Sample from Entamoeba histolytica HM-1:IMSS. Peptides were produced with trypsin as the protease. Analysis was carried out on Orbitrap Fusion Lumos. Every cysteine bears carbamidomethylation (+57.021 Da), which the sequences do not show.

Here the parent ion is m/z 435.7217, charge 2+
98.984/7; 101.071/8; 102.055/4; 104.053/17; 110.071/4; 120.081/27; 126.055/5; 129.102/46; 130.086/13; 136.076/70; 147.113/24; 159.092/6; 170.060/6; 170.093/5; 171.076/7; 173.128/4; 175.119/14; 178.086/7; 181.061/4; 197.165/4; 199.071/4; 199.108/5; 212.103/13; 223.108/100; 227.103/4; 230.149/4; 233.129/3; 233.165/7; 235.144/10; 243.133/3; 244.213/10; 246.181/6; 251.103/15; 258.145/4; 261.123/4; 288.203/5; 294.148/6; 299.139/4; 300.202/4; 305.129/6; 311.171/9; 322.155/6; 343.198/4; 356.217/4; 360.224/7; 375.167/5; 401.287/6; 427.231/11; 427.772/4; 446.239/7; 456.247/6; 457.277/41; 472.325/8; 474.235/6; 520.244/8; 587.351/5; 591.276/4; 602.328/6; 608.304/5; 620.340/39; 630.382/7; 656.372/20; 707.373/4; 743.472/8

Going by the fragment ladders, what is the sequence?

For precursor m/z 435.7217 and charge 2+: neutral mass 869.429 Da.

The y ions, taken from the C-terminus, build up from water plus a proton (19.018):
y1 147.113: +128.095 = K
y2 246.181: +99.068 = V
y3 360.224: +114.043 = N
y4 457.277: +97.053 = P
y5 620.340: +163.063 = Y
MH+ exceeds the last y ion by 250.10, corresponding to a gap, perhaps S + Y

Partial sequence: {250.10}YPNVK.

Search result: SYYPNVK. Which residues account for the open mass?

SY weighs 250.095, for the gap of 250.10.
The whole peptide comes to 869.428 Da, against 869.429 measured.

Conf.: 99%
Assignments: [(147.113, "y1"), (246.181, "y2"), (360.224, "y3"), (457.277, "y4"), (620.340, "y5"), (251.103, "b2"), (129.102, "y1-H2O"), (130.086, "y1-NH3"), (343.198, "y3-NH3"), (223.108, "a2"), (212.103, "internal PN"), (233.129, "internal YP-CO"), (261.123, "internal YP"), (311.171, "internal PNV"), (375.167, "internal YPN"), (474.235, "internal YPNV"), (136.076, "Imm-Y")]